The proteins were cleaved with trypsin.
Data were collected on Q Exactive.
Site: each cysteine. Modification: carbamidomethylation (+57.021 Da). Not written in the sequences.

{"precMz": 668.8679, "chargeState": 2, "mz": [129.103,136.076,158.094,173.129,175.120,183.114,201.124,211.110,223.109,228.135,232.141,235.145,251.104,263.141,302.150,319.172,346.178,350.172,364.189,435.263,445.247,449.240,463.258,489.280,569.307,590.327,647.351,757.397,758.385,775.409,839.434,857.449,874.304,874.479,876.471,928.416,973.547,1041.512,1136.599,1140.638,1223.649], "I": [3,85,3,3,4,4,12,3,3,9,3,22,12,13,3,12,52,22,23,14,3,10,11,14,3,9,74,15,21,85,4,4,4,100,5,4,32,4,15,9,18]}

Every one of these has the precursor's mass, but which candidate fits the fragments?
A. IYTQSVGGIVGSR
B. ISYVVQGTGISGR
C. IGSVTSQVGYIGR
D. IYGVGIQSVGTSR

B: ISYVVQGTGISGR. Compare the matched b and y ions: 3 for A, 14 for B, 3 for C and 2 for D.

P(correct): 0.99
Interpreted peaks: 175.120 [y1]; 232.141 [y2]; 319.172 [y3]; 489.280 [y5]; 590.327 [y6]; 647.351 [y7]; 775.409 [y8]; 874.479 [y9]; 973.547 [y10]; 1136.599 [y11]; 1223.649 [y12]; 201.124 [b2]; 364.189 [b3]; 463.258 [b4]; 158.094 [y1-NH3]; 302.150 [y3-NH3]; 757.397 [y8-H2O]; 758.385 [y8-NH3]; 857.449 [y9-NH3]; 183.114 [b2-H2O]; 346.178 [b3-H2O]; 445.247 [b4-H2O]; 173.129 [a2]; 435.263 [a4]; 223.109 [int(SY-CO)]; 228.135 [int(VQ)]; 235.145 [int(YV-CO)]; 251.104 [int(SY)]; 263.141 [int(YV)]; 350.172 [int(SYV)]; 449.240 [int(SYVV)]; 136.076 [immonium Y]